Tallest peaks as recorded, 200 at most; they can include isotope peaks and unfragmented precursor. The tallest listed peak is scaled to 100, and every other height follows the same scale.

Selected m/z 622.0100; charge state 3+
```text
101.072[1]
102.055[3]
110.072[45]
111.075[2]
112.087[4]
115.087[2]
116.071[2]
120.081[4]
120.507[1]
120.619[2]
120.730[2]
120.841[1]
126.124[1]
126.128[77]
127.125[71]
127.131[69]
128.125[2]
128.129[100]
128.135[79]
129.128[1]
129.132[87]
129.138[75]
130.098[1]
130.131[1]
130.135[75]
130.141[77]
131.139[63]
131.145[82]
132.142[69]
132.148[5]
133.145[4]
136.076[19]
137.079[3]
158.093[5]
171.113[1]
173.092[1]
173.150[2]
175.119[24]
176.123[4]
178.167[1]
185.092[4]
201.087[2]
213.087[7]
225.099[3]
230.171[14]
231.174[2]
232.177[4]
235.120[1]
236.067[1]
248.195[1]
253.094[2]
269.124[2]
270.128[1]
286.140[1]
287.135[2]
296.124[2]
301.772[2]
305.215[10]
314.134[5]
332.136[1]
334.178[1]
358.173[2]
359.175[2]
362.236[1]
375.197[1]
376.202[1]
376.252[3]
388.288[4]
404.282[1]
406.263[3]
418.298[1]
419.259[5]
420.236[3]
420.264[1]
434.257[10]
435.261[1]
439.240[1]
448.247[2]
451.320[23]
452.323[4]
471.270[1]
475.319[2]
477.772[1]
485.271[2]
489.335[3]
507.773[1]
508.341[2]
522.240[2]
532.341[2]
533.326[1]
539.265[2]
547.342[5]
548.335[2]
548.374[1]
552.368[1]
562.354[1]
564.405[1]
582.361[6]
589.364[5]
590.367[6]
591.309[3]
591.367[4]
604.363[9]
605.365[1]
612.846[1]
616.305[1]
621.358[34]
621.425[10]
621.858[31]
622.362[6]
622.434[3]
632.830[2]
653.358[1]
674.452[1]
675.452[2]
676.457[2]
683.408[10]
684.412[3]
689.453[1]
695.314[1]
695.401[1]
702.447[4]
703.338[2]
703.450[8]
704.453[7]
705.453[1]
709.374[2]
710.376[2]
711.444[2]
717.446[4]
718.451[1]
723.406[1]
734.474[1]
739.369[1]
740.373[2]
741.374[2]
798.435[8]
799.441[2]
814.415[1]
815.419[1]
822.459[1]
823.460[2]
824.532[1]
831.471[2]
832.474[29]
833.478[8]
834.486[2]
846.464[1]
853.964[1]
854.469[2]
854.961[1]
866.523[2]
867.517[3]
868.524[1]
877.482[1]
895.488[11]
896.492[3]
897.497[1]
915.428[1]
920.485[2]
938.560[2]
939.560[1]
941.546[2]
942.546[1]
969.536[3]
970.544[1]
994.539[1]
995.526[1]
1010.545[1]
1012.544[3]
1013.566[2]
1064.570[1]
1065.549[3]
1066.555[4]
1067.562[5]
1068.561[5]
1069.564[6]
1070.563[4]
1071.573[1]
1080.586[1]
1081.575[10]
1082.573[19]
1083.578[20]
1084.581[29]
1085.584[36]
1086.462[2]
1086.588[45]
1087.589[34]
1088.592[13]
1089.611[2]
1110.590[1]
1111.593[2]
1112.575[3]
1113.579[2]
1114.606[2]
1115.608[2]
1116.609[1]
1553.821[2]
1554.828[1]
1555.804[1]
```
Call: (tmtpro)-ELGLDHPDTMK(tmtpro) (confidence 99%)
Measured neutral mass: 1863.008 Da
Order not shown by the fragments: none
Annotated peaks:
102.055: immonium E
110.072: immonium H
111.075: immonium H 13C
126.124: reporter
126.128: reporter
127.125: reporter
127.131: reporter
128.125: reporter
128.129: reporter
128.135: reporter
129.128: reporter
129.132: reporter
129.138: reporter
130.131: reporter
130.135: reporter
130.141: reporter
131.139: reporter
131.145: reporter
132.142: reporter
132.148: reporter
133.145: reporter
286.140: internal-GLD
296.124: internal-PDT-H2O
305.215: cleaved tag
314.134: internal-PDT
406.263: a1
434.257: b1
435.261: b1 13C
439.240: y5-H2O++
448.247: y5++
451.320: y1
452.323: y1 13C
485.271: b6++
507.773: y6-H2O++
547.342: b2
582.361: y2
591.309: b8++
604.363: b3
605.365: b3 13C
632.830: b9-H2O++
683.408: y3
684.412: y3 13C
689.453: a4
717.446: b4
718.451: b4 13C
798.435: y4
799.441: y4 13C
832.474: b5
833.478: b5 13C
834.486: b5 13C2
877.482: y5-H2O
895.488: y5
896.492: y5 13C
897.497: y5 13C2
969.536: b6
970.544: b6 13C

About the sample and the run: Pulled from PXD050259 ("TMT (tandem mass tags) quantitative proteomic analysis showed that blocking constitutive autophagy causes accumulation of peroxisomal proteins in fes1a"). The origin of the sample is Arabidopsis thaliana. The sample: material: seedlings; medium: MS solid medium. Proteins were proteolysed with trypsin. The fragmentation method was HCD, and the measurements were made on Q Exactive HF.